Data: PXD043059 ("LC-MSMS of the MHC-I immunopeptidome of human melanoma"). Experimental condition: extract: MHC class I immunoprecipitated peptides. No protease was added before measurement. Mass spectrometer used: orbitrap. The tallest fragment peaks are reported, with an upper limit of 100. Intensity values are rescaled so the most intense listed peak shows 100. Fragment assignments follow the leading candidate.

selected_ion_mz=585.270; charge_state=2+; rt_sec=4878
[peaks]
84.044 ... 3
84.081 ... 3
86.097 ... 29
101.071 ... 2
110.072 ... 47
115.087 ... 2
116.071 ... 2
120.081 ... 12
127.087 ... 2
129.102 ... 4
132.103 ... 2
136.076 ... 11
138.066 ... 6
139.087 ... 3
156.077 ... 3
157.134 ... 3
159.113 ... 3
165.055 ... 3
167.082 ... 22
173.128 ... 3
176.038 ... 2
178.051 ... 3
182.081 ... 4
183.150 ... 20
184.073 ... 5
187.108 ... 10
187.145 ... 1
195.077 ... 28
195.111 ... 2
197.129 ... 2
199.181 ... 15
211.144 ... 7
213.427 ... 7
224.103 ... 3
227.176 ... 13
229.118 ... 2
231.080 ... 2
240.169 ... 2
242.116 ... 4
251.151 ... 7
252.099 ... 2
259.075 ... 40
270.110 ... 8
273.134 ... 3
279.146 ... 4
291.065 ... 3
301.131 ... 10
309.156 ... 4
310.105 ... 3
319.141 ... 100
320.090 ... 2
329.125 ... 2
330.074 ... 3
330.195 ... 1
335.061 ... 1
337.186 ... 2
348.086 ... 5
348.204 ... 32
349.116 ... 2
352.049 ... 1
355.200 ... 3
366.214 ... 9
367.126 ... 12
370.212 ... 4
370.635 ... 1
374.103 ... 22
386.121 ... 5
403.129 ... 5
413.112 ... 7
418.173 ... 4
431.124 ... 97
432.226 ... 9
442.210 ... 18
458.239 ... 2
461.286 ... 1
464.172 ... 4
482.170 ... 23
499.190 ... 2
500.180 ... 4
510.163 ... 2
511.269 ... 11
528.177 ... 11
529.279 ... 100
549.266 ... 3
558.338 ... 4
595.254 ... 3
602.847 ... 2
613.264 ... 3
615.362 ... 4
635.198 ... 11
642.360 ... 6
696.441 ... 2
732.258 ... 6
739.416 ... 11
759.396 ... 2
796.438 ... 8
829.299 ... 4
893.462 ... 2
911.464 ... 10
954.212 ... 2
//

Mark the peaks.
| m/z | ion |
|---|---|
| 84.044 | a1 |
| 86.097 | imm. L/I |
| 101.071 | imm. Q |
| 110.072 | imm. H |
| 136.076 | imm. Y |
| 182.081 | y1 |
| 183.150 | int. PL-CO |
| 195.077 | b2-CH4SO |
| 211.144 | int. PL |
| 231.080 | a2 |
| 251.151 | int. LH |
| 259.075 | b2 |
| 270.110 | int. DGP |
| 301.131 | y2-H2O |
| 310.105 | b3-CH4SO |
| 319.141 | y2 |
| 320.090 | int. M[Oxidation]DG |
| 348.204 | int. PLH |
| 367.126 | b4-CH4SO |
| 370.212 | y6(2+) |
| 374.103 | b3 |
| 403.129 | a4 |
| 413.112 | b4-H2O |
| 431.124 | b4 |
| 432.226 | y3 |
| 461.286 | int. LPLH |
| 500.180 | a5 |
| 510.163 | b5-H2O |
| 511.269 | y4-H2O |
| 528.177 | b5 |
| 529.279 | y4 |
| 558.338 | int. PLPLH |
| 642.360 | y5 |
| 739.416 | y6 |
| 796.438 | y7 |
| 893.462 | y8-H2O |
| 911.464 | y8 |

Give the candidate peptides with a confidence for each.
1. [Gln->pyro-Glu]-QM[Oxidation]DGPLPLHY (confidence 99%)

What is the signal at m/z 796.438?
Ion: y7. m/z: 796.438. Corresponds to the last 7 residues (GPLPLHY), charge 1+.